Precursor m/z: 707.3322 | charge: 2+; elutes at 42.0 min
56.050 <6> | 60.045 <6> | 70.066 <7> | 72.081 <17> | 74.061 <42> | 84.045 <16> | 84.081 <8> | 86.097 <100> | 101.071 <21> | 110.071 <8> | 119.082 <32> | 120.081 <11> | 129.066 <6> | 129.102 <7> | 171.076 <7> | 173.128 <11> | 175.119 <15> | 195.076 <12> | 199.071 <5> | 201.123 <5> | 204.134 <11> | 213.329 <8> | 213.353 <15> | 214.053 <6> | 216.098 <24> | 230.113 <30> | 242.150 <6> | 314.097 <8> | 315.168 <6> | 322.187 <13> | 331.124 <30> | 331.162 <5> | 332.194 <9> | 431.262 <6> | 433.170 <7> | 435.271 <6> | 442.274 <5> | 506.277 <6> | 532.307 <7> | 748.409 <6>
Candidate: TQTM[+15.9949]GMANQIFR [75%]; or TQTMGM[+15.9949]ANQIFR [25%]
Too few site-determining ions to place the modification firmly.
Protein: Transcription termination/antitermination protein NusG (nusG, A0ABN9YWE5)
Position in protein: 43-54
Taxon: Fructobacillus tropaeoli
Annotation (first sequence): 175.119 y1; 322.187 y2; 435.271 y3; 748.409 y6; 230.113 b2; 331.162 b3; 74.061 a1; 242.150 QI internal; 84.045 immonium Q-NH3; 86.097 immonium L/I; 101.071 immonium Q; 120.081 immonium F

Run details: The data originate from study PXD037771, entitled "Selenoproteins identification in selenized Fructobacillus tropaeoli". Sample source (organism): Fructobacillus tropaeoli. Sample conditions: strain: CRL 2034; material: cell-free extract; medium: MRSf; time: 24 h growth; extract: size-exclusion chromatography selenium peak fraction, trypsin digest. The peptides result from digestion with trypsin. Instrument: Q Exactive HF, HCD.